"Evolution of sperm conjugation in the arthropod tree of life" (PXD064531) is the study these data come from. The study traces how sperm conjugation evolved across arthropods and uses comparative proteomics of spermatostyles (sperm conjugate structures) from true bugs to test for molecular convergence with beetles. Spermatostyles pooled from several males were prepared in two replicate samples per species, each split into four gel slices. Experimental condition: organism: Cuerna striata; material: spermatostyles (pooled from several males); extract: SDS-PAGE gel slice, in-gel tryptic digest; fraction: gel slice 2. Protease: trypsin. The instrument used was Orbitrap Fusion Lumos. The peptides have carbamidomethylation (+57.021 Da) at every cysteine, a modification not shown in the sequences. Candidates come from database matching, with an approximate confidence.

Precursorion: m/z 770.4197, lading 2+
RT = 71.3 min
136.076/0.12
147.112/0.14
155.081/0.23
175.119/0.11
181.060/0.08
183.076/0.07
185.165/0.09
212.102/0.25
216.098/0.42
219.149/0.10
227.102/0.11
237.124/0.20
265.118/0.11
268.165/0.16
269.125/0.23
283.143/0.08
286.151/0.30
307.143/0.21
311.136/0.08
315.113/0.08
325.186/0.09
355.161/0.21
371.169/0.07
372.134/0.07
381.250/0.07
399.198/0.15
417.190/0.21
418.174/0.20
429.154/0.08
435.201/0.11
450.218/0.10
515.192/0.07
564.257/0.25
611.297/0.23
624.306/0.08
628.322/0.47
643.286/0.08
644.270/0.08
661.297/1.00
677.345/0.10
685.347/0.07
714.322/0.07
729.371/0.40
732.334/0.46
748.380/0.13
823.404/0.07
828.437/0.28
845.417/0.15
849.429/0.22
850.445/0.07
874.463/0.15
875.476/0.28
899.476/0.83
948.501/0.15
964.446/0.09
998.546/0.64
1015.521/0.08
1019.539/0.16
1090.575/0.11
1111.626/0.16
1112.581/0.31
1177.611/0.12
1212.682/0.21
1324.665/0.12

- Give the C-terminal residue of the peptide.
  Arginine, i.e. R.

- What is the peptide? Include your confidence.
  AQQTLVAVTPPGMAR
How sure: near certain

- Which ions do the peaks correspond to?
  - y_1+, 175.12
- b_2-NH3+, 183.08
- b_3-NH3+, 311.14
- y_4-NH3+, 417.19
- y_6-NH3+, 611.30
- y_6+, 628.32
- y_7+, 729.37
- y_8+, 828.44
- y_9+, 899.48
- y_10+, 998.55
- y_11+, 1111.63
- y_12+, 1212.68

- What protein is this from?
  Molybdopterin oxidoreductase domain-containing protein (g.22928, A0A1B6G8P4, Cuerna arida), residues 219 to 233.

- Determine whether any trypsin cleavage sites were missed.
  Missed sites: 0.

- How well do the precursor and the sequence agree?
  Compared with the calculated m/z (770.4192), the error amounts to +0.6 ppm.

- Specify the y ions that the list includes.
  y1, y6, y7, y8, y9, y10, y11 and y12.